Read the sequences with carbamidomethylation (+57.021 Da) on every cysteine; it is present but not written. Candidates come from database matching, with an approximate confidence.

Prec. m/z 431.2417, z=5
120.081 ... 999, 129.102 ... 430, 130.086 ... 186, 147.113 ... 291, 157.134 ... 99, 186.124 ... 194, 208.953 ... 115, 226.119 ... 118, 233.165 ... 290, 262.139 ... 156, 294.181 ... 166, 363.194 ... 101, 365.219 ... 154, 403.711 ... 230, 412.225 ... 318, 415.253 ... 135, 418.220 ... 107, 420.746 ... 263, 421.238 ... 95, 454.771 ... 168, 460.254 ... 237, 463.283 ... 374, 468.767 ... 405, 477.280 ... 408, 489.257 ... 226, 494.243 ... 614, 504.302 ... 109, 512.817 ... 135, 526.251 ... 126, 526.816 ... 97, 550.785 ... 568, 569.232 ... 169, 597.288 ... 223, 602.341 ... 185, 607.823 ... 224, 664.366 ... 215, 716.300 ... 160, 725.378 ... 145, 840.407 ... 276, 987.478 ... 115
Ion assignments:
mz,ion
120.081,b2-NH3(2+)
129.102,y1-H2O
130.086,y1-NH3
147.113,y1
262.139,y2
363.194,y6(2+)
412.225,b7-NH3(2+)
468.767,b8-NH3(2+)
477.280,b8(2+)
494.243,y8(2+)
526.251,y4
526.816,b9(2+)
550.785,y9(2+)
597.288,y5
725.378,y6
840.407,y7
987.478,y8
Best candidate: VRDKLNNLVLFDKATYDK
Confidence: 99%
Modified residues: none
Precursor error: +1.5 ppm
Source protein: Small ribosomal subunit protein eS25 (RPS25, P62851)
Protein positions: 40-57
Neutral mass: 2151.172 Da
Order not shown by the fragments: V1-L8, T15-Y16

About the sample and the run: The origin of the sample is Homo sapiens. Conditions of this sample: strain: HEK293T; medium: DMEM with 10% fetal calf serum and 2 mM glutamine; method: Q Exactive, HCD, label-free. Protease for the digest: trypsin. For these spectra the fragmentation method was HCD.